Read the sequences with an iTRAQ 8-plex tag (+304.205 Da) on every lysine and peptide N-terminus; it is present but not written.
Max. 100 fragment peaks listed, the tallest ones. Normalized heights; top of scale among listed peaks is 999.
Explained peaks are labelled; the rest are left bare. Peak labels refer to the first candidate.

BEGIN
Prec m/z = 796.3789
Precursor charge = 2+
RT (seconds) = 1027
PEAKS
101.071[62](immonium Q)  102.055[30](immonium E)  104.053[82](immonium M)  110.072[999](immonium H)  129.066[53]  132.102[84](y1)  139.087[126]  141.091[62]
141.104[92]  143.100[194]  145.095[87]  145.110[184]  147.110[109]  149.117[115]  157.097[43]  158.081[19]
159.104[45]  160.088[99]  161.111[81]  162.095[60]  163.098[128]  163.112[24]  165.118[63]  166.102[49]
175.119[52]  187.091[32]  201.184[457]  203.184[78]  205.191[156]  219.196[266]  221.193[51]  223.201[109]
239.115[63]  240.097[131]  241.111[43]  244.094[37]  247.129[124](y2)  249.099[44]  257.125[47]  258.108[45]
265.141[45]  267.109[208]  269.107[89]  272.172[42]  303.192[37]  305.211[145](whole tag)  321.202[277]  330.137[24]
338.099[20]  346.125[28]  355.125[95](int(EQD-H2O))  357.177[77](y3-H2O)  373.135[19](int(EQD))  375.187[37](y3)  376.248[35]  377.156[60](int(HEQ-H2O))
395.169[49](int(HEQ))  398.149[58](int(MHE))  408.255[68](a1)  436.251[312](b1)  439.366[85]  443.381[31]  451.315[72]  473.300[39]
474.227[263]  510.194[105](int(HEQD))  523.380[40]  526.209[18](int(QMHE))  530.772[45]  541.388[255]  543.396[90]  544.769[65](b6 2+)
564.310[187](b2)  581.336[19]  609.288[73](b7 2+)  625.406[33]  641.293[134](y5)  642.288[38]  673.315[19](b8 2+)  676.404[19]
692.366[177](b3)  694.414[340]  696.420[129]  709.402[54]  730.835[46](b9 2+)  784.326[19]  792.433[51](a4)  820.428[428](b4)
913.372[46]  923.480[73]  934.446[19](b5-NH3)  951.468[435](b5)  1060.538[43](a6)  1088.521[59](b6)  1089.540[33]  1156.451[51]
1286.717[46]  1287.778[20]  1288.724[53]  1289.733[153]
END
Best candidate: MQQQMHEQDL
Assignment confidence: 0.99
Runners-up: nothing close
Mods: only the fixed ones; Theoretical neutral mass: 1590.7437 Da; Cleavages seen: 9 of 9; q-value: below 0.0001; Organism: Acanthochromis polyacanthus; Precursor neutral mass: 1590.743 Da

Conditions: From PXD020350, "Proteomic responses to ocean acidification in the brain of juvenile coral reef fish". Sample species: Acanthochromis polyacanthus. Experimental condition: material: whole brain; time: juvenile, 5 weeks old; extract: protein, tryptic peptides, SCX fractionated; mixed channels: control and elevated CO2 (short-term, long-term, inter-generational) for sensitive and tolerant parental phenotypes. The peptides result from digestion with trypsin. What were the spectra measured on? Q Exactive HF.